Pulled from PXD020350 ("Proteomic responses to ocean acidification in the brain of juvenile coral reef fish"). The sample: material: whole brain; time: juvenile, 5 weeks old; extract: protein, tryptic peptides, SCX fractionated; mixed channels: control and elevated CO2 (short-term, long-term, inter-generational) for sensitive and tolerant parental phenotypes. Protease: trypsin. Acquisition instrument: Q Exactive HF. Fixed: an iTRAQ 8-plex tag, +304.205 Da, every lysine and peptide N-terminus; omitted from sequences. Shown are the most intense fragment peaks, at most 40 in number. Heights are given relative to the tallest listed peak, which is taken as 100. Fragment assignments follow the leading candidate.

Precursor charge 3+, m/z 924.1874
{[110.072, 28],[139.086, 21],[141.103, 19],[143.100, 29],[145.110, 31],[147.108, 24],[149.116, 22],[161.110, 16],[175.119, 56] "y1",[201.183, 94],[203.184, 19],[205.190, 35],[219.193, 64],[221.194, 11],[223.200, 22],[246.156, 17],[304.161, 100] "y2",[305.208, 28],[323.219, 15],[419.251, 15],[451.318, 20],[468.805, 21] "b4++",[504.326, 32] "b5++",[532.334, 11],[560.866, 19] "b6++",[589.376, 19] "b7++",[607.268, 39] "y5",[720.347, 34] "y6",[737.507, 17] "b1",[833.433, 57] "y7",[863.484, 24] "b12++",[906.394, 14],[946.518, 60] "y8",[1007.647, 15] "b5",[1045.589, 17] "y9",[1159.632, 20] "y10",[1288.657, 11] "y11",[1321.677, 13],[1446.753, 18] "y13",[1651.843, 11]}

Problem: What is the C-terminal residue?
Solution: Arginine, i.e. R.

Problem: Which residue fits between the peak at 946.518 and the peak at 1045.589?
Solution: The difference is 99.071, which corresponds to valine (V), residue mass 99.068.

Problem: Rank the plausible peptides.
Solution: KAGAALGFGTENVILLSTDER (very strong, 99%)